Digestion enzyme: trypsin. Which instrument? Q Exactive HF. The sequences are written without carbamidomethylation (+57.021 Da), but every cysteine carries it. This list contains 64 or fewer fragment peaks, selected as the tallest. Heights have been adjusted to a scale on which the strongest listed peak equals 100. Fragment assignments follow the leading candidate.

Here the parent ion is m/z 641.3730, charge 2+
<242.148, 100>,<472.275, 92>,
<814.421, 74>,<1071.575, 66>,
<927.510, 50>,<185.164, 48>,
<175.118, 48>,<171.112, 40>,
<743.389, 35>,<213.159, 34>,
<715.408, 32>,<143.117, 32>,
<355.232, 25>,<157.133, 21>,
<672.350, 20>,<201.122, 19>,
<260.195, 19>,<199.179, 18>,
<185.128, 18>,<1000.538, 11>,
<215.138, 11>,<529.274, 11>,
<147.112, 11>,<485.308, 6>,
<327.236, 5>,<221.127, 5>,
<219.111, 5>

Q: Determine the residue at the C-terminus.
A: Lysine, i.e. K.

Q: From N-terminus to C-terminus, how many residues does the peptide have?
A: Residues: 13.

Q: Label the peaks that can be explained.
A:
a2 143.12
y1 147.11
internal AL-28 157.13
b2 171.11
internal AL 185.13
b3 242.15
y2 260.20
a4 327.24
b4 355.23
y4 472.28
y6 672.35
y7 743.39
y8 814.42
y9 927.51

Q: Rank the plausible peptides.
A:
1. AVALLAAAEPDLK (confident, 99%)

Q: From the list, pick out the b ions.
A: b2, b3 and b4.